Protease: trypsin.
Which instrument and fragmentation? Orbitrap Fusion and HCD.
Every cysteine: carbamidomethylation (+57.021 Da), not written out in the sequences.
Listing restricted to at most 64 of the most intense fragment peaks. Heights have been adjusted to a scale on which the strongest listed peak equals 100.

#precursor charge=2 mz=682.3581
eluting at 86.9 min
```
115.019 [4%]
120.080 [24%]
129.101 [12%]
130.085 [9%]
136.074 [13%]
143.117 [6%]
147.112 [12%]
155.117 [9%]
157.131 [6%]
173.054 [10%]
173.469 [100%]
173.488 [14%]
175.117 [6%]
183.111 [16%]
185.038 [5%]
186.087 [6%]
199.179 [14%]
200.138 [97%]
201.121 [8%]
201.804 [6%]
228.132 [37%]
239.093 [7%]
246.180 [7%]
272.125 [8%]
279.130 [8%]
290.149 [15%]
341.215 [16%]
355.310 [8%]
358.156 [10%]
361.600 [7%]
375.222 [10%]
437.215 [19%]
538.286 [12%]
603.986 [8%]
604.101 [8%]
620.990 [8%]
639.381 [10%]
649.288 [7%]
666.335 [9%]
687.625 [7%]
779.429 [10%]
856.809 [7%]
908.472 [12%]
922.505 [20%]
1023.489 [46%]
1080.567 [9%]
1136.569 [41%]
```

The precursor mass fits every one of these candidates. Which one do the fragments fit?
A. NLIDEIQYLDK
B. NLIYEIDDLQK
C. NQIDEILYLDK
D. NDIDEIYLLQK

Choice A (NLIDEIQYLDK). Matched b and y fragment ions: 10 for A, 5 for B, 3 for C and 1 for D.

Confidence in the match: very strong
Peak annotations: 147.112 [y1 +K] | 375.222 [y3 +LD] | 538.286 [y4 +Y] | 666.335 [y5 +Q] | 779.429 [y6 +I] | 908.472 [y7 +E] | 1023.489 [y8 +D] | 1136.569 [y9 +I] | 228.132 [b2 +NL] | 341.215 [b3 +I] | 129.101 [y1-H2O] | 130.085 [y1-NH3] | 200.138 [a2] | 358.156 [internal IDE] | 136.074 [Imm-Y]